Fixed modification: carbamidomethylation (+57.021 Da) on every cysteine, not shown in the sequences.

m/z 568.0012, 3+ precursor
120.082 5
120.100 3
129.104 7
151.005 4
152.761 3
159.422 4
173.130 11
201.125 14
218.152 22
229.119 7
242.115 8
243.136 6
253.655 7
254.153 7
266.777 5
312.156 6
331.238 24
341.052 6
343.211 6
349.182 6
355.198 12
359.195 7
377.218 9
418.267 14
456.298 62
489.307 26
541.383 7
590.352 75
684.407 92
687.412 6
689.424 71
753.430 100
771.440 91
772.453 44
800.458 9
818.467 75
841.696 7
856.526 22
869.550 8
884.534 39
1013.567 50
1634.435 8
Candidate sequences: {"RSVLLDSLEVTASLAK": "99%"}
PTMs: none
Precursor error: +8.5 ppm
Bonds covered: 11 of 15
Taxon: Homo sapiens
Precursor neutral mass: 1700.982 Da
Order not fixed by the main ion series: R1-V3, L5-D6, A15-K16
Interpreted peaks: [(218.152, "y2 +AK"), (331.238, "y3 +L"), (418.267, "y4 +S"), (489.307, "y5 +A"), (590.352, "y6 +T"), (689.424, "y7 +V"), (818.467, "y8 +E"), (343.211, "b3 +RSV"), (456.298, "b4 +L"), (684.407, "b6 +LD"), (771.440, "b7 +S"), (884.534, "b8 +L"), (1013.567, "b9 +E"), (129.104, "y1-H2O"), (201.125, "y2-NH3"), (800.458, "y8-H2O"), (753.430, "b7-H2O"), (377.218, "b7-H2O++"), (856.526, "a8"), (229.119, "internal LD"), (243.136, "internal LE"), (359.195, "internal VTAS")]

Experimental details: Sample: Homo sapiens. Proteolytic enzyme: trypsin. Which fragmentation method? HCD.